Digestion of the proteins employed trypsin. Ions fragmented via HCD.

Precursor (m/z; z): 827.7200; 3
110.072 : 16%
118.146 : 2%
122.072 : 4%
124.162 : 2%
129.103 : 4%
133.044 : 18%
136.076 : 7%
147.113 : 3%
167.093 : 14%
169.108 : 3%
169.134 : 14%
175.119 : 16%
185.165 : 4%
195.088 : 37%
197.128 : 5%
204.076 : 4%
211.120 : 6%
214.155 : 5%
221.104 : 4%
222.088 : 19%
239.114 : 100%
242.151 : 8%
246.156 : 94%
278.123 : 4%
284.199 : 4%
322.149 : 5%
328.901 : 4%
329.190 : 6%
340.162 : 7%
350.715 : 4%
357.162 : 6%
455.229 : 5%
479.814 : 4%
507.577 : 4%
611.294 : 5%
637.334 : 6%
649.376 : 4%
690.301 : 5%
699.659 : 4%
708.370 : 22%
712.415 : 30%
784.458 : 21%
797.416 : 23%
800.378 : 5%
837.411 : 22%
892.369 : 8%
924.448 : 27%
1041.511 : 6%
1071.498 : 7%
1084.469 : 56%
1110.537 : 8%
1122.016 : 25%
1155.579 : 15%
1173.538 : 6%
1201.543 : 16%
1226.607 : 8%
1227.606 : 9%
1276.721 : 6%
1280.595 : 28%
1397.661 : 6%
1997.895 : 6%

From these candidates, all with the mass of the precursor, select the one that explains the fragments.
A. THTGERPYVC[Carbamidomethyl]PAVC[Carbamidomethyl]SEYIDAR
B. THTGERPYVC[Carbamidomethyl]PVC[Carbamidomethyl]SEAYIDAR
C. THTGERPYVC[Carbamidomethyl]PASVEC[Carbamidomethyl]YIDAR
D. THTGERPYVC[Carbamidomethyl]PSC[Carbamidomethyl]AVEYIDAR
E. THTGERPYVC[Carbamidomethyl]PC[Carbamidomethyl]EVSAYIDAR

(B)
Matched b and y ions by option: 10 for A, 15 for B, 10 for C, 10 for D and 11 for E.

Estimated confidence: 0.99
Fragment ions: imm. H 110.072; imm. C(cam) 133.044; imm. Y 136.076; internal PV-CO 169.134; y1 175.119; internal PV 197.128; a2 211.120; b2-H2O 221.104; b2 239.114; y2 246.156; b3-H2O 322.149; b3 340.162; internal VC[Carbamidomethyl]P 357.162; y5 637.334; y6 708.370; y7 837.411; y8 924.448; b9 1041.511; y18++ 1071.498; y9 1084.469; y19++ 1122.016; b10 1201.543; y11 1280.595; b12 1397.661